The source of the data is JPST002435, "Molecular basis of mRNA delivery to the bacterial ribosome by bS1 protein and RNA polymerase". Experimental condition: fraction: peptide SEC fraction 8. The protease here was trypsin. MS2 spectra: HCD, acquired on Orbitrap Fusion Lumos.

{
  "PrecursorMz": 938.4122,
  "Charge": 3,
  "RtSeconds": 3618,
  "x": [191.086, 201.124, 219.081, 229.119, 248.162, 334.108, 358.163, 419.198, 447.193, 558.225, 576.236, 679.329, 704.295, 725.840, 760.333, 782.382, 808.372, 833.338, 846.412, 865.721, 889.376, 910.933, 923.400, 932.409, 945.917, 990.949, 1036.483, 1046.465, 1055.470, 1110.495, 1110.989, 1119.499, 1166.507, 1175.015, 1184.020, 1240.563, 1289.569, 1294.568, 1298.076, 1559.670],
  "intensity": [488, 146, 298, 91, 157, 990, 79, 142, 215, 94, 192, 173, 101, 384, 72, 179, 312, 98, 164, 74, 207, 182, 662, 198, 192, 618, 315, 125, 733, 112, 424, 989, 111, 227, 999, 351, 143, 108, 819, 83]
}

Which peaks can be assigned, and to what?
248.162,y_2+ +TK
679.329,y_6+
808.372,y_7+ +E
923.400,y_8+ +N(+0.98)
1036.483,y_9+ +L
1294.568,y_11+ +EE
725.840,y_12++ +R
782.382,y_13++ +L
846.412,y_14++ +Q
910.933,y_15++ +E
990.949,y_16++ +C(+57.02)
1055.470,y_17++ +E
1119.499,y_18++ +Q
1184.020,y_19++ +E
1240.563,y_20++ +L
1298.076,y_21++ +D
865.721,y_21+++
219.081,b_2+ +SM
334.108,b_3+ +D
447.193,b_4+ +L
576.236,b_5+ +E
704.295,b_6+ +Q
833.338,b_7+ +E
760.333,b_12++
889.376,b_14++ +EE
945.917,b_15++ +L
1046.465,y_17-H2O++
1110.495,y_18-H2O++
1110.989,y_18-NH3++
1175.015,y_19-H2O++
1289.569,y_21-NH3++
558.225,b_5-H2O+
191.086,a_2+
419.198,a_4+
932.409,p-H2O+++
201.124,internal DL-CO
229.119,internal DL
358.163,internal DLE

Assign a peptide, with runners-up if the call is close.
SMDLEQEC(+57.02)EQLREELN(+0.98)ETNSETK [confident]